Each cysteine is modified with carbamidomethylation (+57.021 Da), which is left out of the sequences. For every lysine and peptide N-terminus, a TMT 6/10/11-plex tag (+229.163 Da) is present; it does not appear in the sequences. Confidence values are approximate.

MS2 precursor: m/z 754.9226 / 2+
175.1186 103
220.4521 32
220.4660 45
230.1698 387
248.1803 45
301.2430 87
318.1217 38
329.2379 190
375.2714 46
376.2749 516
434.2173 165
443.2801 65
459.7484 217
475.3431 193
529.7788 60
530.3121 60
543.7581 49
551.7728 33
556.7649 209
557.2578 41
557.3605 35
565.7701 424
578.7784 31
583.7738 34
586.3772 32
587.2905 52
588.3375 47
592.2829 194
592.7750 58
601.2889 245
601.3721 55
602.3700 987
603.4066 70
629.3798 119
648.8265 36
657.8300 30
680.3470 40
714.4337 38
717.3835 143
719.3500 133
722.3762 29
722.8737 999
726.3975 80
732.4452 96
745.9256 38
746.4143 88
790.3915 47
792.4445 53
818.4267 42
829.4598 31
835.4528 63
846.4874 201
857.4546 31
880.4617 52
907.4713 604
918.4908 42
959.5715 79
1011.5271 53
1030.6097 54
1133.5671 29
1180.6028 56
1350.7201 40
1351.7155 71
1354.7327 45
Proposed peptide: VNSVYDPEK
Confidence in the match: 0.99
Close rivals: none in contention
Modifications: only the fixed ones | Formula: C62[13C]8H111N13[15N]2O21 | Calculated mass: 1507.8288 Da | Backbone bonds with an ion: 7 of 8 | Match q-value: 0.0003 | From protein: Adenylyl-sulfate reductase subunit alpha (DQK91_00230, A0A6P1ZPA3) | Position in protein: 640-648 | Specificity: one end was not made by the enzyme | Order taken from the database: P7-E8
Ion assignments:
175.1186 103 ?
220.4521 32 ?
220.4660 45 ?
230.1698 387 tag ion
248.1803 45 ?
301.2430 87 a1
318.1217 38 ?
329.2379 190 b1
375.2714 46 ?
376.2749 516 y1
434.2173 165 ?
443.2801 65 b2
459.7484 217 ?
475.3431 193 ?
529.7788 60 ?
530.3121 60 b3
543.7581 49 ?
551.7728 33 ?
556.7649 209 ?
557.2578 41 ?
557.3605 35 ?
565.7701 424 ?
578.7784 31 ?
583.7738 34 ?
586.3772 32 ?
587.2905 52 ?
588.3375 47 ?
592.2829 194 ?
592.7750 58 ?
601.2889 245 ?
601.3721 55 ?
602.3700 987 y3
603.4066 70 ?
629.3798 119 b4
648.8265 36 ?
657.8300 30 ?
680.3470 40 ?
714.4337 38 ?
717.3835 143 ?
719.3500 133 ?
722.3762 29 ?
722.8737 999 ?
726.3975 80 ?
732.4452 96 ?
745.9256 38 ?
746.4143 88 precursor-NH3(2+)
790.3915 47 ?
792.4445 53 b5
818.4267 42 ?
829.4598 31 ?
835.4528 63 ?
846.4874 201 ?
857.4546 31 ?
880.4617 52 y5
907.4713 604 b6
918.4908 42 ?
959.5715 79 ?
1011.5271 53 ?
1030.6097 54 ?
1133.5671 29 b8
1180.6028 56 y8
1350.7201 40 ?
1351.7155 71 ?
1354.7327 45 ?

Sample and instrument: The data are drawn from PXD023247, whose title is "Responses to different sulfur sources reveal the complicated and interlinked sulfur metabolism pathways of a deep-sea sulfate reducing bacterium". The sample analysed here came from Oceanidesulfovibrio marinus. Sample conditions: run type: fraction series; strain: CS1; material: cells. Proteolytic enzyme: trypsin. Spectra from Q Exactive Plus, fragmentation method HCD.